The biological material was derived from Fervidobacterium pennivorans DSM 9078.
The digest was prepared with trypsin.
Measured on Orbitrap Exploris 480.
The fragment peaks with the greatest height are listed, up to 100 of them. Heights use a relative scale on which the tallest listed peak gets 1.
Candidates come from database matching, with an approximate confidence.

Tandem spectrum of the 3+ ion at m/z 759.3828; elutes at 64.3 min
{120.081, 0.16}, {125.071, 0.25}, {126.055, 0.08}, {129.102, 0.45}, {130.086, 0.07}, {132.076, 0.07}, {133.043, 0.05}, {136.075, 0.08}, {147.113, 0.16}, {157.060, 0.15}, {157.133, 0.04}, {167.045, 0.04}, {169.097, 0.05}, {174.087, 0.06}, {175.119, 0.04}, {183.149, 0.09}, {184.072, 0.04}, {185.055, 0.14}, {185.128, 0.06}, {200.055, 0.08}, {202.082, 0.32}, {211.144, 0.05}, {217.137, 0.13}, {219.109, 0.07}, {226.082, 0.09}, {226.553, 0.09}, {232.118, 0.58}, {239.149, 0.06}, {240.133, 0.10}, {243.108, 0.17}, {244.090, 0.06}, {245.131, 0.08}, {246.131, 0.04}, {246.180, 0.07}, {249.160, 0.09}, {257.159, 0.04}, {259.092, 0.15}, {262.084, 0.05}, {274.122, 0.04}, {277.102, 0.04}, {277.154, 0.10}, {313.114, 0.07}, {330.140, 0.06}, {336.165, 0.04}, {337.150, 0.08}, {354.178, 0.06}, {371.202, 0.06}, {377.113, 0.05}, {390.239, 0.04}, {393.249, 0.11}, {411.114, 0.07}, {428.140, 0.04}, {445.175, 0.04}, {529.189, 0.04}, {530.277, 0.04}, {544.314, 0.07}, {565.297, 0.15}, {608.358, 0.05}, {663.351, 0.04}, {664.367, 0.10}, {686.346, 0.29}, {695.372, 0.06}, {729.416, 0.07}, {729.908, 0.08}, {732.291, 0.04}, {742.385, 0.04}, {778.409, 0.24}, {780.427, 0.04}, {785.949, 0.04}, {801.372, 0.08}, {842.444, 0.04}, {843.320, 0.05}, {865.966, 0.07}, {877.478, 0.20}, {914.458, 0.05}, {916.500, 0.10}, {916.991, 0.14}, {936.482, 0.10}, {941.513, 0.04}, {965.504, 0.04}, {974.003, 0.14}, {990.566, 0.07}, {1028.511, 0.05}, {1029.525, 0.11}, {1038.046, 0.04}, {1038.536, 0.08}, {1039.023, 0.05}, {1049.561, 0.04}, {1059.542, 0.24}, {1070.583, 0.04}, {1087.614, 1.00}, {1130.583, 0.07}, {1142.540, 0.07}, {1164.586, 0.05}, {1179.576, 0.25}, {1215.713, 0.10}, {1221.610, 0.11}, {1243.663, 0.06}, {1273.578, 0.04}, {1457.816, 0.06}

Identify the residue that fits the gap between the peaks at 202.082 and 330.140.
The separation is 128.058, consistent with glutamine (Q) at residue mass 128.059.

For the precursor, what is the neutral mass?
Subtract 1.00728 from the m/z and multiply the result by 3: 2275.127 Da.

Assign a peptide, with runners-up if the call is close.
SNQDTC[Carbamidomethyl]INQKPIVNVGDFVK
Estimated probability: 0.99

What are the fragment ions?
120.081 immonium F | 129.102 y1-H2O | 130.086 y1-NH3 | 133.043 immonium C(cam) | 147.113 y1 | 174.087 a2 | 184.072 b2-H2O | 185.055 b2-NH3 | 202.082 b2 | 246.131 y4-NH3^2+ | 246.180 y2 | 313.114 b3-NH3 | 330.140 b3 | 371.202 internal NQK | 377.113 internal DTC[Carbamidomethyl] | 393.249 y3 | 428.140 b4-NH3 | 529.189 b5-NH3 | 544.314 y10^2+ | 565.297 y5 | 608.358 y11^2+ | 664.367 y6 | 729.416 y13^2+ | 778.409 y7 | 785.949 y14^2+ | 865.966 y15^2+ | 877.478 y8 | 916.500 y16^2+ | 965.504 y17-NH3^2+ | 974.003 y17^2+ | 990.566 y9 | 1029.525 y18-NH3^2+ | 1038.046 y18^2+ | 1070.583 y10-NH3 | 1087.614 y10 | 1215.713 y11 | 1457.816 y13

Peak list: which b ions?
b2 and b3.

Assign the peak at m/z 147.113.
The signal at m/z 147.113 is annotated y1: the last residue (K), charge 1+.

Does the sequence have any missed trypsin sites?
Missed cleavages: none.

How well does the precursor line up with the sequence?
The theoretical m/z is 759.3828, which gives an error of 0.0 ppm.